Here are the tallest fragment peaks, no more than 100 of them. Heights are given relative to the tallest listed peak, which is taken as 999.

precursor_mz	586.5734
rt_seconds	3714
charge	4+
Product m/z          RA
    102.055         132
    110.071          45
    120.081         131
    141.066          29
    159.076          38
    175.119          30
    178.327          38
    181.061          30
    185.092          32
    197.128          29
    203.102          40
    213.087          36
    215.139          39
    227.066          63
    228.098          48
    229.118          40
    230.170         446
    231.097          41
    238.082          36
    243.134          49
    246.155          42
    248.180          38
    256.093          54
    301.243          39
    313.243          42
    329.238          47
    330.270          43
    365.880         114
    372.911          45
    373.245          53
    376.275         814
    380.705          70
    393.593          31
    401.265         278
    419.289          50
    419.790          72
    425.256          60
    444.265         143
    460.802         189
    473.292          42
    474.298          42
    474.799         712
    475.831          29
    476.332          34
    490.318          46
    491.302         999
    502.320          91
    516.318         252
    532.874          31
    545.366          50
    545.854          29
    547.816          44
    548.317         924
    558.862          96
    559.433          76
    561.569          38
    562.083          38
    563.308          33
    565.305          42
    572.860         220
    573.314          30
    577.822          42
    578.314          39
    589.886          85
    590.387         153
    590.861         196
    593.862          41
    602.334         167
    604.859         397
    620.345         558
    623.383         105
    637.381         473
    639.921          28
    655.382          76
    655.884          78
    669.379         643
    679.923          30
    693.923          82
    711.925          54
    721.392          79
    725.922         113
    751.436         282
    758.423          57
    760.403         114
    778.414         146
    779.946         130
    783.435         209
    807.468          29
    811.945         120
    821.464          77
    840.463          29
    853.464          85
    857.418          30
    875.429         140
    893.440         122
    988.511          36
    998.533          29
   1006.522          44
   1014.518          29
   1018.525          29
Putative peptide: (tmt)-VDK(tmt)FM(ox)IELDGTEN(deam)K(tmt)
Posterior probability: 99%
Modifications: a TMT 6/10/11-plex tag on the N-terminus, a TMT 6/10/11-plex tag on K3, oxidation on M5, deamidation on N13 and a TMT 6/10/11-plex tag on K14; Matched intensity: 64%; Backbone bonds with an ion: 13 of 13; Taxon: Mus musculus
Ions assigned: 376.28 y1+, 491.30 y2+, 246.16 y2++, 620.35 y3+, 721.39 y4+, 778.41 y5+, 893.44 y6+, 1006.52 y7+, 329.24 b1+, 444.27 b2+, 401.27 b3++, 474.80 b4++, 548.32 b5++, 604.86 b6++, 669.38 b7++, 725.92 b8++, 783.44 b9++, 811.95 b10++, 473.29 y2-H2O+, 602.33 y3-H2O+, 760.40 y5-H2O+, 380.71 y5-H2O++, 875.43 y6-H2O+, 988.51 y7-H2O+, 853.46 b11-H2O++, 301.24 a1+, 141.07 internal-GT-H2O, 159.08 internal-GT, 203.10 internal-TE-CO, 213.09 internal-TE-H2O, 215.14 internal-IE-CO, 229.12 internal-LD, 231.10 internal-TE, 243.13 internal-IE, 102.06 imm E, 120.08 imm F, 230.17 whole tag

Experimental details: Source organism: Mus musculus. The study asks how the natural compound Corylin delays aging in mice, using proteome, phosphoproteome and lysine acetylome profiling of quadriceps, kidney and liver from male and female mice. Young, aged, and aged Corylin-treated mice are compared, with samples multiplexed by TMT 10-plex labeling alongside a pooled reference channel. These runs are the phosphoproteome part. Sample details: strain: C57BL/6J; material: quadriceps muscle; extract: TiO2 phosphopeptide enrichment (acetyl-lysine flow-through); sex: male; mixed groups: young, aged, aged + Corylin, pooled reference. Enzymatic digestion was performed using trypsin. Instrument | Orbitrap Fusion Lumos.